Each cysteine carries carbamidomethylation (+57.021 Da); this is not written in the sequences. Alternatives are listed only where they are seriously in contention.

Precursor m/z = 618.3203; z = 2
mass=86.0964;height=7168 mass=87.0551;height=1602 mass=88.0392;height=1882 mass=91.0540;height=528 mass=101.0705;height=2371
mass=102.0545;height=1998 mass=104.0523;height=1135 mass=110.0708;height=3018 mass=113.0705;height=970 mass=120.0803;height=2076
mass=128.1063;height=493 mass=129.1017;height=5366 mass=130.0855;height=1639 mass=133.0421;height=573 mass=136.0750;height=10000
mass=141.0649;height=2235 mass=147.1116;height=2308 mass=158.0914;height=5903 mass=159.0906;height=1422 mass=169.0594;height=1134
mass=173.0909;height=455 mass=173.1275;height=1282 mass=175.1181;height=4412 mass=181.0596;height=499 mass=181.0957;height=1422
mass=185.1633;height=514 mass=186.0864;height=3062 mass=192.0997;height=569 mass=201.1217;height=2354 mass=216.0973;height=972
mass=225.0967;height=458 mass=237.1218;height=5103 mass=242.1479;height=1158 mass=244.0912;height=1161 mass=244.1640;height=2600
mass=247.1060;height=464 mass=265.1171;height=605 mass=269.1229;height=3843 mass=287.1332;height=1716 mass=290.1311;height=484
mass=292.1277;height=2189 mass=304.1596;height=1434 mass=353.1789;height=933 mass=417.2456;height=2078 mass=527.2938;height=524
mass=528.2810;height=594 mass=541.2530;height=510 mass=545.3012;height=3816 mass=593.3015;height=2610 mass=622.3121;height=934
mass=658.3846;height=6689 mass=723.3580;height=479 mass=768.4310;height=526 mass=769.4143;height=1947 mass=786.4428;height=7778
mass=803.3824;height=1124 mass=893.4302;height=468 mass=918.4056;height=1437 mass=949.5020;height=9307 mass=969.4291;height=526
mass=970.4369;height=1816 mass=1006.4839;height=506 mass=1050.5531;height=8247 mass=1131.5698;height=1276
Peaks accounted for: y1+ +R = 175.12; y2+ +E = 304.16; y3+ +L = 417.25; y4+ +Q = 545.30; y5+ +I = 658.38; y6+ +Q = 786.44; y7+ +Y = 949.50; y8+ +T = 1050.55; b2+ +NA = 186.09; b3+ +T = 287.13; y4-H2O+ = 527.29; y6-H2O+ = 768.43; y6-NH3+ = 769.41; b2-NH3+ = 169.06; b3-H2O+ = 269.12; a1+ = 87.06; a2+ = 158.09; internal AT = 173.09; internal TY-CO = 237.12; internal QI = 242.15; internal TY-H2O = 247.11; internal TY = 265.12; internal YQ = 292.13; immonium L/I = 86.10; immonium Q = 101.07; immonium E = 102.05; immonium Y = 136.08
Proposed sequence: NATYQIQLER
How sure: 99%
PTMs: none; Calculated monoisotopic mass: 1234.6306 Da; Protein match: Phosphoinositide phospholipase C (MEDL_50967, A0A8S3U4V6); Taxon: Mytilus edulis; Precursor neutral mass: 1234.626 Da; Stretches of unproven order: N1-A2

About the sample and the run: The sample is from Mytilus edulis. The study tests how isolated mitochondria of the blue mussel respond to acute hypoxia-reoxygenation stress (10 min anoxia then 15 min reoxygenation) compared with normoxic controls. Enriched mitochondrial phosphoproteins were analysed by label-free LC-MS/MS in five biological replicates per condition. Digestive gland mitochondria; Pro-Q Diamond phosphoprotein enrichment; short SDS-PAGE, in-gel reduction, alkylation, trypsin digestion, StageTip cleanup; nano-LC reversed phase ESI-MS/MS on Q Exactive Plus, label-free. Experimental condition: material: digestive gland mitochondria; extract: phosphoprotein enrichment; treatment: normoxic control. Enzyme: trypsin.